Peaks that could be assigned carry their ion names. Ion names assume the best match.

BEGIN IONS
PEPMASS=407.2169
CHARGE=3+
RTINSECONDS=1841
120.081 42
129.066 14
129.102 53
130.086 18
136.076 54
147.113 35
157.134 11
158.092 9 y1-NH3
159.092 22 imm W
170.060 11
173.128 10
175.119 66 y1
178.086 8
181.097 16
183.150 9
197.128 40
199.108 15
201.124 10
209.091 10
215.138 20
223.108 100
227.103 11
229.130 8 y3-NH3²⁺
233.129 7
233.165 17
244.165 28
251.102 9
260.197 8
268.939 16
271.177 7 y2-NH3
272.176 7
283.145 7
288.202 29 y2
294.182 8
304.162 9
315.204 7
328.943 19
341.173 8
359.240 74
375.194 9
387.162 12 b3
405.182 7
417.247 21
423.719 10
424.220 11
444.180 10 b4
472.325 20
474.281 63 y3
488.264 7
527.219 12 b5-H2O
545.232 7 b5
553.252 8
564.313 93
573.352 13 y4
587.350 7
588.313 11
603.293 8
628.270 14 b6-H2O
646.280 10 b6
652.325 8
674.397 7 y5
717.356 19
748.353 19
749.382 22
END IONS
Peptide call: RDDGTTVWIR picked at isotope +1
Match probability: 0.90
Mods: none | Chemical formula: C52H83N17O17 | Calculated mass: 1217.6153 Da | Observed mass: 1218.629 Da (M+1 peak)

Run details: Sample details: organism: Metallosphaera javensis and Candidatus Micrarchaeota ARM-1; material: whole cells; treatment: co-culture with symbiont ARM-1. Enzyme used for proteolysis: trypsin. MS/MS on Orbitrap Exploris 480, fragmentation by HCD.